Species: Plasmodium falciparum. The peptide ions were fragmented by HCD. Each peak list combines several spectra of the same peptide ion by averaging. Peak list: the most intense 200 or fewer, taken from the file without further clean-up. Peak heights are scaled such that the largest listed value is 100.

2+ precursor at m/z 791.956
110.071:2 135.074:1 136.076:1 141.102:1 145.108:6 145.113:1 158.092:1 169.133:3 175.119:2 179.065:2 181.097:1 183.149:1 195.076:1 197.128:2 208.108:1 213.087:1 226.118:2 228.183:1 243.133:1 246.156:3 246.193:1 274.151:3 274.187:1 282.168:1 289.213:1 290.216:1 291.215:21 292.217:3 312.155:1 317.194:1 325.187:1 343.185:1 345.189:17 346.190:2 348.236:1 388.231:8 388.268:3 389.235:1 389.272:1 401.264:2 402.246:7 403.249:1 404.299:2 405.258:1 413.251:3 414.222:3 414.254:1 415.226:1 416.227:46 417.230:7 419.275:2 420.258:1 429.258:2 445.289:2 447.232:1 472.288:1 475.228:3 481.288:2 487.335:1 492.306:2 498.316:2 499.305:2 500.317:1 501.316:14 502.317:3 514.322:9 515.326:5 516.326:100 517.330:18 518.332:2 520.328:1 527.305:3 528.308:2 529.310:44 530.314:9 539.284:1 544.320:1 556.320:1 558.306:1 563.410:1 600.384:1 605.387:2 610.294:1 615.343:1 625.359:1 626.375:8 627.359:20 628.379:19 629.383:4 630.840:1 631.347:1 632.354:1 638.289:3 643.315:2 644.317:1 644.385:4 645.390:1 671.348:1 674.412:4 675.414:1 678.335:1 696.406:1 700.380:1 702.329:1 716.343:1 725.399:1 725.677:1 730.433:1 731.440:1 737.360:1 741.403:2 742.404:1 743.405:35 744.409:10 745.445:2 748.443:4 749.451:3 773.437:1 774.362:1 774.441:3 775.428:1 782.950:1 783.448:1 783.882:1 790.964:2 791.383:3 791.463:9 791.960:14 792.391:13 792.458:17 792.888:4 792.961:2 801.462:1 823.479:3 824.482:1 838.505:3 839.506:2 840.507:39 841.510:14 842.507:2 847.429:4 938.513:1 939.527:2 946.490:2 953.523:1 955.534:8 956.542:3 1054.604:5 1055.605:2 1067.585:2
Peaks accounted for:
291.22 → y1+ +K[iTRAQ4plex]
419.28 → y2+ +Q
516.33 → y3+ +P
644.39 → y4+ +Q
840.51 → y6+ +PV
955.53 → y7+ +D
1054.60 → y8+ +V
274.15 → b1+ +[iTRAQ4plex]-E
345.19 → b2+ +A
416.23 → b3+ +A
529.31 → b4+ +I
628.38 → b5+ +V
743.41 → b6+ +D
939.53 → b8+ +PV
1067.59 → b9+ +Q
274.19 → y1-NH3+
401.26 → y2-H2O+
402.25 → y2-NH3+
498.32 → y3-H2O+
499.31 → y3-NH3+
626.38 → y4-H2O+
627.36 → y4-NH3+
823.48 → y6-NH3+
938.51 → y7-NH3+
725.40 → b6-H2O+
246.16 → a1+
317.19 → a2+
388.23 → a3+
501.32 → a4+
600.38 → a5+
782.95 → p-H2O++
783.45 → p-NH3++
791.96 → p++
169.13 → int(PV-CO)
197.13 → int(PV)
213.09 → int(DP)
226.12 → int(QP)
312.16 → int(VDP)
325.19 → int(PVQ)
145.11 → cleaved tag
292.22 → y1+ iso1
346.19 → b2+ iso1
389.24 → a3+ iso1
403.25 → y2-NH3+ iso1
417.23 → b3+ iso1
500.32 → y3-NH3+ iso1
502.32 → a4+ iso1
517.33 → y3+ iso1
518.33 → y3+ iso2
530.31 → b4+ iso1
629.38 → b5+ iso1
645.39 → y4+ iso1
744.41 → b6+ iso1
792.46 → p++ iso1
792.96 → p++ iso2
824.48 → y6-NH3+ iso1
841.51 → y6+ iso1
842.51 → y6+ iso2
956.54 → y7+ iso1
1055.61 → y8+ iso1
Likeliest peptide: [iTRAQ4plex]-EAAIVDPVQPQK[iTRAQ4plex]
Estimated confidence: secure
Alternatives: none in contention
Modifications: an iTRAQ 4-plex tag on the N-terminus and an iTRAQ 4-plex tag on K12; Order not fixed by the main ion series: P7-V8